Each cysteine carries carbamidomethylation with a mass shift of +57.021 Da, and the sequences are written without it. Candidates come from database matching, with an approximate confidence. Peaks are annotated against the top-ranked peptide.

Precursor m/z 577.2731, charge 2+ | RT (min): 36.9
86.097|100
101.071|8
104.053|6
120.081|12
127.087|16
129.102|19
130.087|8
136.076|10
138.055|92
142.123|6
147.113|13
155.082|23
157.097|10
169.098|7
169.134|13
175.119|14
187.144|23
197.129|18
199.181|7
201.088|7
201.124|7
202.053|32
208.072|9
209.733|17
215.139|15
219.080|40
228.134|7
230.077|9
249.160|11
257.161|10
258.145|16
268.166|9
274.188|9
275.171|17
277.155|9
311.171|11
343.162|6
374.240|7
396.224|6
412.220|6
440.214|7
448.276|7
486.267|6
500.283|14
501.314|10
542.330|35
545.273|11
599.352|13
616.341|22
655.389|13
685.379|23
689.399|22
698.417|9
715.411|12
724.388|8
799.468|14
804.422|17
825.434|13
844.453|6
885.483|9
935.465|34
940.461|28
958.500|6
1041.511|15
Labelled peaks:
- 147.113: y_1
- 275.171: y_2
- 374.240: y_3
- 542.330: y_5
- 689.399: y_6
- 804.422: y_7
- 935.465: y_8
- 219.080: b_2
- 129.102: y_1-H2O
- 130.087: y_1-NH3
- 257.161: y_2-H2O
- 258.145: y_2-NH3
- 155.082: b_2-CH4SO
- 545.273: p-CH4SO++
- 268.166: internal-PAV
- 396.224: internal-PAVQ
- 101.071: immonium Q
- 104.053: immonium M
- 120.081: immonium F
Sequences that fit:
1. AM[+15.9949]MDFPAVQK: 0.99
Mods: oxidation on M2
Molecular formula: C50H80N12O15S2
Backbone bonds with an ion: 7 of 9
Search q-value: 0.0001
Protein: Slr0244 protein (slr0244, P72700)
Species: Synechocystis sp.
Order not fixed by the main ion series: A1-M2, P6-A7
Apparently also in the isolation window: LTDTFETSLK, charge 2, m/z 577.80; its peaks: b_2 215.139, y_4 448.276, y_6 724.388, y_7 825.434, y_8 940.461, y_9 1041.511

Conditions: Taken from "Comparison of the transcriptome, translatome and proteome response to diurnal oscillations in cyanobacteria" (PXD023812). The sample analysed here came from Synechocystis sp. PCC 6803 substr. GT-I. Conditions of this sample: strain: PCC 6803 substrain GT-I; material: cells; medium: BG-11; setting: turbidostat photobioreactor, artificial day-night light regime, 7% CO2. The protease here was trypsin. Instrument used: Q Exactive HF. Fragmentation used: HCD.